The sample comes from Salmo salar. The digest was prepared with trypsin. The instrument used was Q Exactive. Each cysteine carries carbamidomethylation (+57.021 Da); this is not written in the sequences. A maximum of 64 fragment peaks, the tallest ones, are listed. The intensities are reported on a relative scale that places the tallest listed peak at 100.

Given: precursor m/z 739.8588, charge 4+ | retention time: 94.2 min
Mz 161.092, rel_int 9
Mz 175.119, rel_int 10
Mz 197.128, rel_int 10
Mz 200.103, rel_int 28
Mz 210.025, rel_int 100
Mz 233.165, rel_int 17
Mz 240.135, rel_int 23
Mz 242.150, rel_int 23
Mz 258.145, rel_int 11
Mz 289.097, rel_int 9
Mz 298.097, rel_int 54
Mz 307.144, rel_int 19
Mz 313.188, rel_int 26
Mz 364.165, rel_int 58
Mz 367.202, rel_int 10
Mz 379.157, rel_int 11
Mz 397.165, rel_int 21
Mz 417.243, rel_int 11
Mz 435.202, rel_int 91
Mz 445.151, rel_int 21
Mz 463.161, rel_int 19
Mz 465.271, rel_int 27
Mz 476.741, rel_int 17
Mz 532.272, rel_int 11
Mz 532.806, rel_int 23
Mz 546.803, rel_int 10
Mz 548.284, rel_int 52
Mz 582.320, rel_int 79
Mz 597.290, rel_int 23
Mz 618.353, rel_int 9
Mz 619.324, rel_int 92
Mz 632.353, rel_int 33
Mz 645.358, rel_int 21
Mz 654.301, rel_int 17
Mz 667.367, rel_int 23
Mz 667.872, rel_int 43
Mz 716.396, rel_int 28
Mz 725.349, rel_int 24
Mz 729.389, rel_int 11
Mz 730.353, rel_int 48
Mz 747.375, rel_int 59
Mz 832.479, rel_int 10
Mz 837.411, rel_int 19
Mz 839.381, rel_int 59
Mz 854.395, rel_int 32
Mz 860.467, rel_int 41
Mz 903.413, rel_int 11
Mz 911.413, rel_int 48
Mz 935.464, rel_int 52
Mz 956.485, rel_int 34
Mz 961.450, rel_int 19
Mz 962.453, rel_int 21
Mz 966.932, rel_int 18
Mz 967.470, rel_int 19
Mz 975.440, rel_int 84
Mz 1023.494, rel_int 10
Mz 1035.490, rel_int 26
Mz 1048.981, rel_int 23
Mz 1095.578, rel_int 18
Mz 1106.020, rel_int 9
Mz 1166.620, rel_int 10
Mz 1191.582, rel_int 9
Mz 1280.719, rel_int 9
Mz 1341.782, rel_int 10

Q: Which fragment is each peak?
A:
307.144 y2 +CK
364.165 y3 +G
435.202 y4 +A
548.284 y5 +I
619.324 y6 +A
747.375 y7 +Q
860.467 y8 +L
967.470 y18²⁺
298.097 b2 +HC
397.165 b3 +V
597.290 b5 +SL
654.301 b6 +G
725.349 b7 +A
839.381 b8 +N
476.741 b9²⁺ +L
1023.494 b10 +A
911.413 b18²⁺
975.440 b19²⁺ +Q
1048.981 b20²⁺ +F
730.353 y7-NH3
379.157 b3-H2O
1191.582 b12-H2O
966.932 b19-NH3²⁺
200.103 internal QA
240.135 internal SLG-H2O
242.150 internal LQ
258.145 internal SLG
289.097 internal AGC
313.188 internal LQA

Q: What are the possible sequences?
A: HCVSLGANLASVHSSADDQFLQAIAGCK, probability 99%

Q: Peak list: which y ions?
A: y2, y3, y4, y5, y6, y7, y8 and y18.